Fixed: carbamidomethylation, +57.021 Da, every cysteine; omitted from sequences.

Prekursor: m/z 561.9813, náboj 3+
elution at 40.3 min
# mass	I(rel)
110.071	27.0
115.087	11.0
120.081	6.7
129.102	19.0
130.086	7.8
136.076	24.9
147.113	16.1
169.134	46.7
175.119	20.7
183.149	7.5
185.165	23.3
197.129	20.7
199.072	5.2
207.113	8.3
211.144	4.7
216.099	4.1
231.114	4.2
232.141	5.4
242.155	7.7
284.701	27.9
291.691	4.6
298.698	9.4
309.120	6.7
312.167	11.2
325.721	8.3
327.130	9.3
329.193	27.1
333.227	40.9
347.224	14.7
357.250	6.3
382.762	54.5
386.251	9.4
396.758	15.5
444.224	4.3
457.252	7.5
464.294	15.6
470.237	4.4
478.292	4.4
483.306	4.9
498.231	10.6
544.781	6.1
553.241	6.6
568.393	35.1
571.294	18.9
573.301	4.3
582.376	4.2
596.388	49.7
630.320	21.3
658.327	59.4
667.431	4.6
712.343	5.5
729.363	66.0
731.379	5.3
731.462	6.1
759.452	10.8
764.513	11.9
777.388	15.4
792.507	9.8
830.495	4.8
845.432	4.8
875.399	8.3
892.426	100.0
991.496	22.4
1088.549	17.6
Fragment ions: 175.12: y1 +R | 232.14: y2 +G | 329.19: y3 +P | 457.25: y4 +Q | 571.29: y5 +N | 658.33: y6 +S | 729.36: y7 +A | 892.43: y8 +Y | 991.50: y9 +V | 1088.55: y10 +P | 544.78: y10^2 | 386.25: b3 +RTK | 483.31: b4 +P | 242.16: b4^2 | 596.39: b5 +L | 298.70: b5^2 | 347.22: b6^2 +P | 792.51: b7 +V | 396.76: b7^2 | 478.29: b8^2 +Y | 312.17: y3-NH3 | 712.34: y7-NH3 | 875.40: y8-NH3 | 568.39: a5 | 764.51: a7 | 169.13: int. PV-CO | 183.15: int. PL-CO | 197.13: int. PV | 211.14: int. PL | 136.08: imm(Y)
Match: RTKPLPVYASNQPGR [99%]
Molecular formula: C74H122N24O21; Precursor error: +0.3 ppm; Cleavages seen: 12 of 14; Source protein: MBL fold metallo-hydrolase (GQ588_08955, A0A857DJT1); Protein's organism: Dehalobacter restrictus; Order not fixed by the main ion series: R1-K3

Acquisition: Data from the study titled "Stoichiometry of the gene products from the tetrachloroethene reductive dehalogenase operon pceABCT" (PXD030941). Species sampled: Dehalobacter restrictus. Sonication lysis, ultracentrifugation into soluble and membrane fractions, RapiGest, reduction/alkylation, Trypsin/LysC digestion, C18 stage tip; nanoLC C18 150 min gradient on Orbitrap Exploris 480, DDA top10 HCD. The peptides result from digestion with trypsin. Fragmentation: HCD; instrument: Orbitrap Exploris 480.